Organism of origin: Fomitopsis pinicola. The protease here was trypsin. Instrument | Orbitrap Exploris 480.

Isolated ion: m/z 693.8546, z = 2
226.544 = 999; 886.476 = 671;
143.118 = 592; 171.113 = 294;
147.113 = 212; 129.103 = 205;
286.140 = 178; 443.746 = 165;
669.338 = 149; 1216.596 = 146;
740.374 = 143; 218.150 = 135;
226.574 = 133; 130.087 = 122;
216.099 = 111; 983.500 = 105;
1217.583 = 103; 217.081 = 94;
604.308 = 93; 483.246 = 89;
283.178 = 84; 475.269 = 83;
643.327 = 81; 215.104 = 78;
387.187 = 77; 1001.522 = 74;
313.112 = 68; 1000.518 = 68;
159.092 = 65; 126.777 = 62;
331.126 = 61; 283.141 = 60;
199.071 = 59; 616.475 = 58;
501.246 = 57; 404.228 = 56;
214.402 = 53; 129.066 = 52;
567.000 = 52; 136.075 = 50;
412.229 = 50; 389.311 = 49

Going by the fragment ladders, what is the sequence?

The neutral mass calculated from the precursor m/z 693.8546 and charge 2+ is 1385.695 Da.

y series, read from the C-terminus, starting from water plus a proton (19.018):
y1 147.113: +128.095 = K
y2 218.150: +71.037 = A
y3 404.228: +186.078 = W
y4 475.269: +71.041 = A
y5 604.308: +129.039 = E
y 886.476: +282.168 = a gap of unknown composition
y 1000.518: +114.042 = N
y 1216.596: +216.078 = a mass that would fit D + T, or E + S
Going from the last y ion to the whole peptide (MH+): 170.11 = a mass that would fit A + V, or G + L/I

The b-ion series, read from the N-terminus, with a start of 1.007 (one proton):
b2 171.113: +170.106 = a mass that would fit A + V, or G + L/I
b3 286.140: +115.027 = D
b4 387.187: +101.047 = T

What the steps support is <gap 170.106>DTN<gap 282.168>EAWAK; they leave the rest open.

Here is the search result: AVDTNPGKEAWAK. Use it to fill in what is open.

The gap of 170.106 is AV, calculated 170.106.
The gap of 282.168 is PGK, calculated 282.169.
Its calculated mass is 1385.694 Da, and the precursor gives 1385.695.

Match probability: 0.99
Explained peaks: {"y1-H2O": 129.103, "y1-NH3": 130.087, "a2": 143.118, "y1": 147.113, "imm W": 159.092, "b2": 171.113, "int. DT-H2O": 199.071, "int. VD": 215.104, "int. TN": 216.099, "int. DT": 217.081, "y2": 218.150, "int. PGK": 283.178, "b3": 286.140, "int. DTN-H2O": 313.112, "int. DTN": 331.126, "b4": 387.187, "y3": 404.228, "y8 2+": 443.746, "y4": 475.269, "y5": 604.308, "int. PGKEAW": 669.338, "y8": 886.476, "y9-NH3": 983.500, "y9": 1000.518, "y9 isotope": 1001.522, "y11": 1216.596}